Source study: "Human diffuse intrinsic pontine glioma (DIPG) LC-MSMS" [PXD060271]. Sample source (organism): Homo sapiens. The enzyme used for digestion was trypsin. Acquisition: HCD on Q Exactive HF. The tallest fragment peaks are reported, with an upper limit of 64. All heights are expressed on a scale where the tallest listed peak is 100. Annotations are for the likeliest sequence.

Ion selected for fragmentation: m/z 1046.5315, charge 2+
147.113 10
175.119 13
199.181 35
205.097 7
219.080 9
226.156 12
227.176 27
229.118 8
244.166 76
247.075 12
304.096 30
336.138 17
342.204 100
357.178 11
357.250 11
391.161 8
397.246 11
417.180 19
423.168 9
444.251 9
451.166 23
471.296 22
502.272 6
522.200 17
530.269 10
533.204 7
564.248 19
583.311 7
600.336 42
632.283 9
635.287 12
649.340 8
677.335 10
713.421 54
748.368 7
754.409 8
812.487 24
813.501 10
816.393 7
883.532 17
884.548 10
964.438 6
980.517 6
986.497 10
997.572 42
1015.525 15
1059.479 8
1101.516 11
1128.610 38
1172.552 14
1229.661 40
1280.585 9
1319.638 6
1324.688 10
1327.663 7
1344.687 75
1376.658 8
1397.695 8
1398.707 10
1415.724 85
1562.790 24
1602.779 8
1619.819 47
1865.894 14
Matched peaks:
ion	m/z
y1 +K	147.113
y2 +P	244.166
y3 +L	357.250
y4 +N	471.296
y5 +E	600.336
y6 +I	713.421
y7 +V	812.487
y8 +A	883.532
y9 +N	997.572
y10 +M	1128.610
y11 +T	1229.661
y12 +D	1344.687
y13 +A	1415.724
y14 +F	1562.790
y15 +G	1619.819
y17 +DM	1865.894
b2 +IL	227.176
b3 +D	342.204
b5 +MG	530.269
b6 +F	677.335
b7 +A	748.368
b9 +DT	964.438
b12 +MNA	1280.585
y2-18	226.156
y5-17	583.311
y12-17	1327.663
y13-17	1398.707
y15-17	1602.779
a2	199.181
a5	502.272
a6	649.340
int GF	205.097
int DM-28	219.080
int LD	229.118
int DM	247.075
int DMG	304.096
int MGF	336.138
int IEN	357.178
int GFAD	391.161
int LDMG	417.180
int DMGF	451.166
Proposed sequence: ILDMGFADTMNAVIENLPK
Estimated confidence: 99%
Mods: none; Theoretical neutral mass: 2091.0380 Da; Mass error: +5.0 ppm; Bond coverage: 17 of 18; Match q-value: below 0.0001; From protein: Probable ATP-dependent RNA helicase DDX10 (DDX10, Q13206); Location: 227-245; Organism: Homo sapiens; Precursor neutral mass: 2091.048 Da